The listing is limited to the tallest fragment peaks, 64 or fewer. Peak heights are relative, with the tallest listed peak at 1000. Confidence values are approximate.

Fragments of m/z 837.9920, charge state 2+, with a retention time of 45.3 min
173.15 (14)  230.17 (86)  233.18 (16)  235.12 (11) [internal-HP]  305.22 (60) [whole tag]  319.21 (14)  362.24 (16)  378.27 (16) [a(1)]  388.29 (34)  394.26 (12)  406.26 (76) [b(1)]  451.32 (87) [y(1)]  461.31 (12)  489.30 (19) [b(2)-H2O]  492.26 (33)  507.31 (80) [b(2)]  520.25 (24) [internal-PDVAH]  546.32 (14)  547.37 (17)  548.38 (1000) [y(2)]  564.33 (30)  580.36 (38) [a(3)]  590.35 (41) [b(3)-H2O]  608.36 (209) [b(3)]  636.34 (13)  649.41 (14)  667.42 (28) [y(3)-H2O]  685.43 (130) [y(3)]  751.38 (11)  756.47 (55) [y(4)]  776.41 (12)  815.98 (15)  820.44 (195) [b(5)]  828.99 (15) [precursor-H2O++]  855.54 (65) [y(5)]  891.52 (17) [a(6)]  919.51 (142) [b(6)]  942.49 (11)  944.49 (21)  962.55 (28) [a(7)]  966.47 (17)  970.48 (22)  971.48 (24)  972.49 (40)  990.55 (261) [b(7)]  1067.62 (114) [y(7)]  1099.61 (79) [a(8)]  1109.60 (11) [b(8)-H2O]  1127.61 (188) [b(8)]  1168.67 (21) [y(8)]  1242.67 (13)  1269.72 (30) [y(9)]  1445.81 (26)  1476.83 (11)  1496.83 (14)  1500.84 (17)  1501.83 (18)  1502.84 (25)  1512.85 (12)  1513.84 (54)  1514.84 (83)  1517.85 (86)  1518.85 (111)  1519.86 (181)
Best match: [TMTpro]-TTTPDVAHPK[TMTpro] (0.99)
Elemental formula: C62[13C]14H125N15[15N]4O22 | Monoisotopic mass: 1673.9598 Da | Error: +5.8 ppm | Intensity explained: 73% | Cleavages seen: 8 of 9 | Neutral mass: 1673.969 Da

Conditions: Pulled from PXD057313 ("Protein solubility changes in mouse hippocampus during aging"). Sample organism: Mus musculus. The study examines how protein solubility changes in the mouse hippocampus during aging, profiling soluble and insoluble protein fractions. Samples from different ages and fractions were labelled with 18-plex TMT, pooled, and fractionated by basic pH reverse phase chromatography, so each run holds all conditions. The sample: run type: fraction series; material: hippocampus; fraction: 40. Proteolysis was carried out with trypsin. Fragment spectra were generated by HCD and measured on Orbitrap Exploris 480.